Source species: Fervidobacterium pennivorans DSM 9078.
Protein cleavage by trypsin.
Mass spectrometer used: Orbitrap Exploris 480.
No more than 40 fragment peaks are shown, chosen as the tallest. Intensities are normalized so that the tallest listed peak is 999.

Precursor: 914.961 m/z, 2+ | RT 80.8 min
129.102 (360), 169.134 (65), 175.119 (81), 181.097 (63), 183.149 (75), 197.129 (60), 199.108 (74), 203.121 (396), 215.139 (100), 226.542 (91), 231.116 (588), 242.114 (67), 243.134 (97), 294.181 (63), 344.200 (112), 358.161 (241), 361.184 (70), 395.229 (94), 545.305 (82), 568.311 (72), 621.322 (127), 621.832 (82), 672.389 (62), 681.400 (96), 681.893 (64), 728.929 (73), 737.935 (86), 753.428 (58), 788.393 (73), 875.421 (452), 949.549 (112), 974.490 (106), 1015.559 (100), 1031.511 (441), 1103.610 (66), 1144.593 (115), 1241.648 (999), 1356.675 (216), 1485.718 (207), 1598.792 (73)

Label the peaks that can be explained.
y1+ (175.119) | y3+ (361.184) | y5+ (545.305) | y7+ (788.393) | y8+ (875.421) | y9+ (974.490) | y10+ (1031.511) | y11+ (1144.593) | y12+ (1241.648) | y12++ (621.322) | y13+ (1356.675) | y14+ (1485.718) | y15+ (1598.792) | b2+ (231.116) | b3+ (344.200) | a2+ (203.121) | internal IE-CO (215.139) | internal IE (243.134) | internal IED (358.161) | internal PLGVSN (568.311)

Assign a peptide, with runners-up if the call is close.
* MVIEDPLGVSNEALGER (confidence 99%)

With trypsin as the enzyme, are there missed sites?
Missed sites: 0.

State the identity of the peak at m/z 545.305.
m/z 545.305: y5+, the last 5 residues (ALGER), charge 1+.

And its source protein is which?
Thiamine diphosphokinase (Ferpe_0695, H9UBC5), residues 170 to 186.